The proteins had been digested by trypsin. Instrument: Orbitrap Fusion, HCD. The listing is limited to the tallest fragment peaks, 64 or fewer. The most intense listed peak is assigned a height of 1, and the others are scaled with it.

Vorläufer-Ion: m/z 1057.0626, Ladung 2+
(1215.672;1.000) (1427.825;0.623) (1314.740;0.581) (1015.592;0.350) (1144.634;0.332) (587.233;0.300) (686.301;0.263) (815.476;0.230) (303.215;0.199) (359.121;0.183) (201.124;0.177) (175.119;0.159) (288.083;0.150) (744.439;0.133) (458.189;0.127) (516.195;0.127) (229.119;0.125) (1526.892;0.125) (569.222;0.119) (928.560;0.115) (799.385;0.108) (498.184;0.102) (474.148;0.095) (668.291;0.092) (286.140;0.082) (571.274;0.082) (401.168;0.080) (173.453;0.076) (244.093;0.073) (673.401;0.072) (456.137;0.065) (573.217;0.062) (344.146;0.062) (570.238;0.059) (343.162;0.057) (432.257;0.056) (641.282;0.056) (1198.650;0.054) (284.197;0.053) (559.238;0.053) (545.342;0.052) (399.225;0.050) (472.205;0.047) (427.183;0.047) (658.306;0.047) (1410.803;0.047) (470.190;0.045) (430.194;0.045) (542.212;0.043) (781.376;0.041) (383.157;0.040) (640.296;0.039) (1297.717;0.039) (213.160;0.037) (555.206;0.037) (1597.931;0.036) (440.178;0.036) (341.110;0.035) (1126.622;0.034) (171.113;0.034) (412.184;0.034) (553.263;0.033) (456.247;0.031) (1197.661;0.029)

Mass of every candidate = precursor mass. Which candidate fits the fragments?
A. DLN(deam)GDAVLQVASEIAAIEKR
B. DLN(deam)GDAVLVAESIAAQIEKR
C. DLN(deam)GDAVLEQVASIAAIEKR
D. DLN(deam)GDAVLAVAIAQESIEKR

Answer: B (DLN(deam)GDAVLVAESIAAQIEKR).

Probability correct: 95%
Peak assignments: 175.119: y1, 303.215: y2, 432.257: y3, 545.342: y4, 673.401: y5, 744.439: y6, 815.476: y7, 928.560: y8, 1015.592: y9, 1144.634: y10, 1215.672: y11, 1314.740: y12, 1427.825: y13, 1526.892: y14, 1597.931: y15, 229.119: b2, 344.146: b3, 401.168: b4, 516.195: b5, 587.233: b6, 686.301: b7, 799.385: b8, 1126.622: y10-H2O, 1197.661: y11-H2O, 1198.650: y11-NH3, 1297.717: y12-NH3, 1410.803: y13-NH3, 383.157: b4-H2O, 498.184: b5-H2O, 569.222: b6-H2O, 668.291: b7-H2O, 781.376: b8-H2O, 201.124: a2, 559.238: a6, 658.306: a7, 171.113: internal AV, 213.160: internal VL, 244.093: internal GDA, 284.197: internal AVL, 286.140: internal LN(deam)G, 288.083: internal N(deam)GD, 343.162: internal GDAV, 359.121: internal N(deam)GDA, 399.225: internal DAVL